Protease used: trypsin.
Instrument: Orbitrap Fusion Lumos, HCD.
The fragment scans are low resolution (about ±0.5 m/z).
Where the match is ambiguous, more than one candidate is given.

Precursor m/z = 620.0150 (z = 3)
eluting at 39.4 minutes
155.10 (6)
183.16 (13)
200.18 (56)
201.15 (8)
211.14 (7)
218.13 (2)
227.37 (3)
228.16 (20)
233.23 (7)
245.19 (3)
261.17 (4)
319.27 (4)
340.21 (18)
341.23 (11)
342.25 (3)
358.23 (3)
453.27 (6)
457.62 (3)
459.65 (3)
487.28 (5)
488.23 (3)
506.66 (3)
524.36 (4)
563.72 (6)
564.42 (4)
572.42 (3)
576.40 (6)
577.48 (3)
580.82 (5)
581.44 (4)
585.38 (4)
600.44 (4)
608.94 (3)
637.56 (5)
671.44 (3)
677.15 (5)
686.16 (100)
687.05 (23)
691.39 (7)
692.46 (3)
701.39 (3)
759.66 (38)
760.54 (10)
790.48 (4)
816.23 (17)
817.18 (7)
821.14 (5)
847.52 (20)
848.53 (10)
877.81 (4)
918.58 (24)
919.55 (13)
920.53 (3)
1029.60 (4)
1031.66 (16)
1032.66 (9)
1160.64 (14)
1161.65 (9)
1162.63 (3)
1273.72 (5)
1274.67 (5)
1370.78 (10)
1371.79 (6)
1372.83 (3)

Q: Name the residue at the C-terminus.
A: Lysine (K)

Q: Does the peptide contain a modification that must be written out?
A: No, there is none to report.

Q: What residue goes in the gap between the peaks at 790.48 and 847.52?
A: The match is glycine (G): gap 57.04, residue mass 57.02.

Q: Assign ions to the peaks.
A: 218.13 is y(2), 319.27 is y(3), 576.40 is y(5), 691.39 is y(6), 790.48 is y(7), 847.52 is y(8), 918.58 is y(9), 1031.66 is y(10), 1160.64 is y(11), 580.82 is y(11)++, 1273.72 is y(12), 637.56 is y(12)++, 1370.78 is y(13), 686.16 is y(13)++, 759.66 is y(14)++, 816.23 is y(15)++, 228.16 is b(2), 585.38 is b(5), 821.14 is b(15)++, 211.14 is b(2)-NH3, 200.18 is a(2) or y(2)-H2O, 692.46 is y(6) isotope, 848.53 is y(8) isotope, 919.55 is y(9) isotope, 1032.66 is y(10) isotope, 1161.65 is y(11) isotope, 1274.67 is y(12) isotope, 1371.79 is y(13) isotope

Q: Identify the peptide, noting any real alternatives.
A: NILFPLEIAGVDKETAK - near certain

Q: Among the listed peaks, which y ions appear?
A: y2, y3, y5, y6, y7, y8, y9, y10, y11, y12, y13, y14 and y15.

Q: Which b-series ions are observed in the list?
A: b2, b5 and b15.

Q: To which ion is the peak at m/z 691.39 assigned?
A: m/z 691.39 represents y(6), namely the last 6 residues (DKETAK), charge 1+.